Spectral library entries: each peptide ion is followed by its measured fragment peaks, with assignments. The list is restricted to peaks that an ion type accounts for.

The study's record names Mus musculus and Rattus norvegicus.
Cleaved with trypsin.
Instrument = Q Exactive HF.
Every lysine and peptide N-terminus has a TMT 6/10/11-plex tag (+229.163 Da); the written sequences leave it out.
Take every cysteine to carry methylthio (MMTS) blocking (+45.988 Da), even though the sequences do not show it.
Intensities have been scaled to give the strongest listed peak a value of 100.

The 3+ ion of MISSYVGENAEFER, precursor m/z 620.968
120.0802: 23 <imm(F)>
136.0749: 100 <imm(Y)>
158.0913: 15 <y1-NH3>
159.0754: 11 <int(GE-CO)>
175.1179: 31 <y1>
187.0703: 13 <int(GE)>
230.1686: 63 <whole tag>
249.1218: 9 <int(EF-CO)>
277.1169: 6 <int(EF)>
301.1120: 7 <int(GEN)>
333.2132: 22 <a1>
361.2079: 47 <b1>
446.2974: 8 <a2>
451.2264: 23 <y3>
474.2915: 36 <b2>
543.3124: 14 <b3-H2O>
561.3232: 33 <b3>
580.2694: 18 <y4>
630.3442: 46 <b4-H2O>
648.3547: 68 <b4>
651.3055: 17 <y5>
748.3206: 8 <y6-NH3>
765.3483: 33 <y6>
783.4220: 22 <a5>
793.4078: 19 <b5-H2O>
811.4178: 67 <b5>
894.3898: 9 <y7>
910.4829: 14 <b6>
934.3843: 13 <y8-NH3>
951.4116: 76 <y8>
967.5073: 8 <b7>
1050.4801: 9 <y9>
Conf.: confident, 99%